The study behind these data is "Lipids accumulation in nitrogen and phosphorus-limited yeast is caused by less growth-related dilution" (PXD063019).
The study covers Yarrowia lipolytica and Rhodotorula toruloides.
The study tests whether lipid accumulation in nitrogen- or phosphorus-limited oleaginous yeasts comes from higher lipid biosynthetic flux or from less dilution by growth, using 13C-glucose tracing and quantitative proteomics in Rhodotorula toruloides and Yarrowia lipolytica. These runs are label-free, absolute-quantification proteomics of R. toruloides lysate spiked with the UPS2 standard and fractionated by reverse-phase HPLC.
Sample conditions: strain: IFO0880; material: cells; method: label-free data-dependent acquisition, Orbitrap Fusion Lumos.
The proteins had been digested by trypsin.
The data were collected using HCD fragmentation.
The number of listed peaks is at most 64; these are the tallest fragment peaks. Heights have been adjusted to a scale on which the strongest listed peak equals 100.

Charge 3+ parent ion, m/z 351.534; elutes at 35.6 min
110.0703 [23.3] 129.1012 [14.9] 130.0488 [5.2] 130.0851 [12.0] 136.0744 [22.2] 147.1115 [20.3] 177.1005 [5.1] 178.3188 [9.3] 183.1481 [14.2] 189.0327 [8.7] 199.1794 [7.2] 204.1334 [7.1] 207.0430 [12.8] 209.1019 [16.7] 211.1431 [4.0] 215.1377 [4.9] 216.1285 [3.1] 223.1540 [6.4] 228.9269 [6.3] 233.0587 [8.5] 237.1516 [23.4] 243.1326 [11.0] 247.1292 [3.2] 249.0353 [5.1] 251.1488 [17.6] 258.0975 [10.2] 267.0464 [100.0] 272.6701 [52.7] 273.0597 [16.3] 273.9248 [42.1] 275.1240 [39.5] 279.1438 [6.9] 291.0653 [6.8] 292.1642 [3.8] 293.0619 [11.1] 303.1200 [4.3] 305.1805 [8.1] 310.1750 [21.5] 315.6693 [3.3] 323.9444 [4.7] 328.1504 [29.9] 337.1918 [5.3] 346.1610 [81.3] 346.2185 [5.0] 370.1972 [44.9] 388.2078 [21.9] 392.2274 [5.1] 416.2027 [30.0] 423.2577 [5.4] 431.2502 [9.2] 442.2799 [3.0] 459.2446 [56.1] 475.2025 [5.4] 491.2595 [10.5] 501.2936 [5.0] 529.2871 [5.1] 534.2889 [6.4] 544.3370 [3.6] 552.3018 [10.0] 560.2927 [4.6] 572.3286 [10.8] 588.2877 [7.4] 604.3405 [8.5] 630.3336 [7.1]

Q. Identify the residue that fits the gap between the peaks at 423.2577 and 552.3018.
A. Spacing 129.0441 -> glutamate (E), residue mass 129.0426.

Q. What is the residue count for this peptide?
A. 8 residues in total.

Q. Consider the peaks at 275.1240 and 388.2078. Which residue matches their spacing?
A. Here the gap is 113.0838, a match for leucine or isoleucine (L/I) with its residue mass of 113.0841.

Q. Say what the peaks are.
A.
* 110.0703 = immonium H
* 129.1012 = y1-H2O
* 130.0851 = y1-NH3
* 136.0744 = immonium Y
* 147.1115 = y1
* 247.1292 = a2
* 251.1488 = b4²⁺
* 275.1240 = b2
* 292.1642 = y2-H2O
* 310.1750 = y2
* 315.6693 = b5²⁺
* 370.1972 = b3-H2O
* 388.2078 = b3
* 423.2577 = y3
* 501.2936 = b4
* 534.2889 = y4-H2O
* 552.3018 = y4
* 630.3336 = b5

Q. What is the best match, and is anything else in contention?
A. HHLIELYK
Confidence in the match: 99%

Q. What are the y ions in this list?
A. y1, y2, y3 and y4.

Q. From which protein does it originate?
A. Transaldolase (FGENESH: predicted gene_12.96, A0A0K3CNM1, Rhodotorula toruloides), residues 1135 to 1142; number of other genes with the same peptide: 3.

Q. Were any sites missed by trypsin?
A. Count: 0.